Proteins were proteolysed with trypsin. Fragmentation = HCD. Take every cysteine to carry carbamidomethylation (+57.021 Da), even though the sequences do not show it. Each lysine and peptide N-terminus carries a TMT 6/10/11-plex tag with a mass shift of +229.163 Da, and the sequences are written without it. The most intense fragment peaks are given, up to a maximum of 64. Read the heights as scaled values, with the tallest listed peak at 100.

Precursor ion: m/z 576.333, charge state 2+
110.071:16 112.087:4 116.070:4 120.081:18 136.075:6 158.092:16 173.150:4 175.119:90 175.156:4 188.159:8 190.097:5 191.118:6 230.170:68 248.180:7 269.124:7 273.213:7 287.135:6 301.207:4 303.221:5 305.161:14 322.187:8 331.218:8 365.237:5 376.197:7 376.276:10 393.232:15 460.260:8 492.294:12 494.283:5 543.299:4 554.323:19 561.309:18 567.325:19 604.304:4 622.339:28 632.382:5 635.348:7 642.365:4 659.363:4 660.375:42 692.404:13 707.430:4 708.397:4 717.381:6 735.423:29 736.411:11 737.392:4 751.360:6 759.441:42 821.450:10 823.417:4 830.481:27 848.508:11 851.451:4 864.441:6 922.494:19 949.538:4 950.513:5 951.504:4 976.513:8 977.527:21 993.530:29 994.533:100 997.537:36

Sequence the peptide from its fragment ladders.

The precursor has m/z 576.333 and charge 2+, which gives a neutral mass of 1150.651 Da.

The y ions, taken from the C-terminus, build up from water plus a proton (19.018):
y1 175.119: +156.101 = R
y2 322.187: +147.068 = F
y4 492.294: +170.107 = a gap consistent with A + V, or G + L/I
y6 692.404: +200.110 = a gap consistent with L/I + S, or T + V
y7 821.450: +129.046 = E
MH+ - last y ion: 330.21 = T with the terminal +229.16

b series, read from the N-terminus, beginning at a proton (1.007):
b1 331.218: +330.211 = T with the terminal +229.16
b2 460.260: +129.042 = E
b3 561.309: +101.049 = T
b4 660.375: +99.066 = V
b5 759.441: +99.066 = V
b6 830.481: +71.040 = A
MH+ minus water minus the last b ion: 303.17 = a gap consistent with F + R

Peptide match TETVVAFR; calc. mass 1150.655 Da.

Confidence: 0.99
Labelled peaks: y1 175.119, tag ion 230.170, b4 660.375, b5 759.441, b6 830.481, parent-H2O²⁺ 567.325, Imm-F 120.081, b3 561.309, y1-NH3 158.092, y2-NH3 305.161, y6 692.404, y4 492.294, y7 821.450, b2 460.260, b1 331.218, y2 322.187, y3-NH3 376.197, a1 303.221, a4 632.382, Imm-R-NH3 112.087, b4-H2O 642.365, b3-H2O 543.299